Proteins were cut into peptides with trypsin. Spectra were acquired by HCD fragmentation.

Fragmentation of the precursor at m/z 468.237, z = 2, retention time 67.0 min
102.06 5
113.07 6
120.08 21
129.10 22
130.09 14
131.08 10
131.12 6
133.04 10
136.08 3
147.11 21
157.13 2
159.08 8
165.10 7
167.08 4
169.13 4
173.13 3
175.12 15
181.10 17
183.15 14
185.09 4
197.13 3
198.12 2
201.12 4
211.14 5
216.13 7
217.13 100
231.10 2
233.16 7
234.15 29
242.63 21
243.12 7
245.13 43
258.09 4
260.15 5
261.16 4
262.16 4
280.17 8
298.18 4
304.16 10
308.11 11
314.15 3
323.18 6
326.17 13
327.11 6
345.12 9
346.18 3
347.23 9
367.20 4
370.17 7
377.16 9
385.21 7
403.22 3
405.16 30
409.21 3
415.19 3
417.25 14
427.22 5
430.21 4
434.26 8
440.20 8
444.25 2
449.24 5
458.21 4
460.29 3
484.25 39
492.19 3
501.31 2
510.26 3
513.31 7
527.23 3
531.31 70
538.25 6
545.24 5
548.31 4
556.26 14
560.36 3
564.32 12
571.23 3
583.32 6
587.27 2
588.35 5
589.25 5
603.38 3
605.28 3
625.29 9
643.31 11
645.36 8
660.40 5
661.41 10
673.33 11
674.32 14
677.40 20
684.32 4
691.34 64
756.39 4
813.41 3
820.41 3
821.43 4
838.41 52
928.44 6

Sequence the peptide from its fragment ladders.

Precursor m/z 468.237, charge 2+, neutral mass 934.459 Da.

y fragments, read from the C-terminus, starting with one water and one proton (19.018):
y1 147.11: +128.09 = K
y2 234.15: +87.04 = S
y3 347.23: +113.08 = L/I
y4 434.26: +87.03 = S
y5 531.31: +97.05 = P
y6 691.34: +160.03 = C(+57.02)
y7 838.41: +147.07 = F
Between the last y ion and the whole peptide (MH+): 97.06 = P

b ions: N-terminus first, starting mass one proton (1.007):
b2 245.13: +244.12 = possibly F + P, or L/I + M
b3 405.16: +160.03 = C(+57.02)
b5 589.25: +184.09 = possibly P + S
The whole peptide (MH+ - H2O) lies 328.21 above the last b ion, matching unidentified residues

The spectrum is assigned to PFC[Carbamidomethyl]PSLSK, calculated mass 934.458 Da. The mass differences alone cannot distinguish L from I.

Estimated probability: 99%
Assigned peaks:
  217.13 a2
  531.31 y5
  691.34 y6
  838.41 y7
  245.13 b2
  405.16 b3
  234.15 y2
  129.10 y1-H2O
  147.11 y1
  120.08 imm(F)
  674.32 y6-NH3
  130.09 y1-NH3
  308.11 FC[Carbamidomethyl] internal
  673.33 y6-H2O
  133.04 imm(C(cam))
  345.12 C[Carbamidomethyl]PS internal
  377.16 a3
  347.23 y3
  434.26 y4
  280.17 PSL-H2O internal
  216.13 y2-H2O
  385.21 PSLS internal
  513.31 y5-H2O
  327.11 C[Carbamidomethyl]PS-H2O internal
  589.25 b5
  298.18 PSL internal
  185.09 PS internal
  201.12 SL internal
  458.21 C[Carbamidomethyl]PSL internal
  258.09 C[Carbamidomethyl]P internal
  684.32 b6-H2O
  167.08 PS-H2O internal
  571.23 b5-H2O
  492.19 FC[Carbamidomethyl]PS internal
  346.18 y6++
  173.13 SL-CO internal
  820.41 y7-H2O